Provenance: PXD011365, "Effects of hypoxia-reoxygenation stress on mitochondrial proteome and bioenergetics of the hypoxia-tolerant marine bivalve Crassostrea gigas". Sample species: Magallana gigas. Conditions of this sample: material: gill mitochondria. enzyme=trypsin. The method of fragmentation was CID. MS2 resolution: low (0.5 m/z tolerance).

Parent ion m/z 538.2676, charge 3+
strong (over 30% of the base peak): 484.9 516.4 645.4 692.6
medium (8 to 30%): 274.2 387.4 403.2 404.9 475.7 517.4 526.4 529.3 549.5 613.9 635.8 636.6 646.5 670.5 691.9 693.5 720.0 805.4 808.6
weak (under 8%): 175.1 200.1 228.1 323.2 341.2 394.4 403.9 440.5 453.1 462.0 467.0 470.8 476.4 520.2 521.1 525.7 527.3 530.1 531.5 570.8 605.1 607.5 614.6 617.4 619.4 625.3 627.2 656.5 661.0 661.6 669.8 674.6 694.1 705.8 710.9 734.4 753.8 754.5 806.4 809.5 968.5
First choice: M[Oxidation]KTLEDAYEELVR - high
PTMs: oxidation on M1
Molecular formula: C69H113N17O25S
Calculated monoisotopic mass: 1611.7814 Da
Error: -0.3 ppm
Share of listed intensity explained: 49%
Bond coverage: 8 of 12
Peak annotations: {"y5": 645.4, "b8++": 484.9, "y4": 516.4, "b11++": 670.5, "y6++": 404.9, "b7": 805.4, "b12++": 720.0, "b10++": 613.9, "y2": 274.2, "y3": 387.4, "b7++": 403.2, "y5 isotope": 646.5, "b9++": 549.5, "y6": 808.6, "b8-H2O++": 475.7, "y4 isotope": 517.4, "y1": 175.1, "b8": 968.5, "b5": 619.4, "b7 isotope": 806.4, "b6": 734.4, "y5++": 323.2, "y6 isotope": 809.5, "y7++": 440.5}